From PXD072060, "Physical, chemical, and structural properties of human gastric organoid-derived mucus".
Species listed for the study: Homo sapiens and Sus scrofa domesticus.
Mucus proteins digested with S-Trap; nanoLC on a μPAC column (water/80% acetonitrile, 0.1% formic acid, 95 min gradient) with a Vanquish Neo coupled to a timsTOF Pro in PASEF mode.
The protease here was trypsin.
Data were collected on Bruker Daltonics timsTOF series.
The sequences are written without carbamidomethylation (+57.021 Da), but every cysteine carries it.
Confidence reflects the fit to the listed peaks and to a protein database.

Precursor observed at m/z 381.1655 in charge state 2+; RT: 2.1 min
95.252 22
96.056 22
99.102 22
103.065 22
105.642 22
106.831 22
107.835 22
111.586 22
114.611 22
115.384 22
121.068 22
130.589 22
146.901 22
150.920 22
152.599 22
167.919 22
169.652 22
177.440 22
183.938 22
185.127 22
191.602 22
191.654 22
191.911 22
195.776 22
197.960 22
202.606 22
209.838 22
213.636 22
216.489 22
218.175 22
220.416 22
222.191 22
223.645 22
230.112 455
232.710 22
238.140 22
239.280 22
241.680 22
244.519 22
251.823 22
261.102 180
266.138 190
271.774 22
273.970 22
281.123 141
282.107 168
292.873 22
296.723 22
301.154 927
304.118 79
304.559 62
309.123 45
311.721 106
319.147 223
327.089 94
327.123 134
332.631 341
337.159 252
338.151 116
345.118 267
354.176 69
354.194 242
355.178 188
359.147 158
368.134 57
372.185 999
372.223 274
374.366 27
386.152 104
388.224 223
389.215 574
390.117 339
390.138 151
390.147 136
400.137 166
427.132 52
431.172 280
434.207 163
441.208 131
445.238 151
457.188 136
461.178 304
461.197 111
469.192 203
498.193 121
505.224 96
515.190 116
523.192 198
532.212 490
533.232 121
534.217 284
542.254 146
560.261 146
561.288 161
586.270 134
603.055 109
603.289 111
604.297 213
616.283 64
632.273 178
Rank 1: TQAACPN, probability 70%
Fragment annotation: 230.112 = b(2) | 301.154 = b(3) | 354.176 = b(4)-H2O | 372.185 = b(4) | 390.147 = y(3) | 461.178 = y(4) | 515.190 = b(5)-NH3 | 532.212 = b(5)